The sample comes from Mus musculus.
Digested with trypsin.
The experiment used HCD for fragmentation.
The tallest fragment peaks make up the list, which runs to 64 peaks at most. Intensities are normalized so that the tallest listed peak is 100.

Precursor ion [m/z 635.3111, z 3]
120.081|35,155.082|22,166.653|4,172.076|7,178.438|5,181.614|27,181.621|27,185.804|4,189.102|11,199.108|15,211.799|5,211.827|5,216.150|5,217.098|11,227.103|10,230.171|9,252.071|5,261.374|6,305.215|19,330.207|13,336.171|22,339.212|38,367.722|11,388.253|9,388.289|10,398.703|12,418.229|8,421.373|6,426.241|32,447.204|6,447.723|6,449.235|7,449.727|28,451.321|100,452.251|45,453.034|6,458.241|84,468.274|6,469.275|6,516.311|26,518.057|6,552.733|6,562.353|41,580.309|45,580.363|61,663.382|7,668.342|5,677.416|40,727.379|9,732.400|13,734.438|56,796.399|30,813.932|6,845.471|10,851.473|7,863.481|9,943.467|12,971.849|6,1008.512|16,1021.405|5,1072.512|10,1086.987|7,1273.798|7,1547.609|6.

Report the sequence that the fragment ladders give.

Precursor m/z 635.3111, charge 3+, neutral mass 1902.911 Da.

y ladder (C-terminus first), start = water + proton (19.018):
y1 451.321: +432.303 = K(+304.21)
y2 580.363: +129.042 = E
y3 677.416: +97.053 = P
y4 734.438: +57.022 = G
y5 863.481: +129.043 = E
Gap between the last y ion and the whole peptide (MH+): 1040.44 = an unread stretch

Starting from a proton (1.007), the b series reads from the N-terminus:
b1 452.251: +451.244 = M(+15.99) with the terminal +304.21
b2 580.309: +128.058 = Q
b3 727.379: +147.070 = F

From b 727.379, y 863.481 and the neutral mass: 314.07 = an unread stretch

What the steps support is [+304.2071]-M[+15.9949]QF[314.07]EGPEK[+304.2071]; they leave the rest open.

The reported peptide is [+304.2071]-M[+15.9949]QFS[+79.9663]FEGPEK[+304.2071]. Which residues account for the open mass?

Gap 314.07 -> S[+79.9663]F (314.067)
Calculated mass 1902.908 Da; observed 1902.911 Da.

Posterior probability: 0.99
Peak annotations:
* 120.081 = F immonium
* 155.082 = internal GP
* 199.108 = internal PE-CO
* 227.103 = internal PE
* 305.215 = tag ion
* 330.207 = y_3-H2O++
* 339.212 = y_3++
* 367.722 = y_4++
* 451.321 = y_1
* 452.251 = b_1
* 516.311 = b_2-CH4SO
* 562.353 = y_2-H2O
* 580.309 = b_2
* 580.363 = y_2
* 663.382 = b_3-CH4SO
* 677.416 = y_3
* 727.379 = b_3
* 734.438 = y_4
* 796.399 = b_4-H3PO4
* 845.471 = y_5-H2O
* 863.481 = y_5
* 943.467 = b_5-H3PO4
* 1072.512 = b_6-H3PO4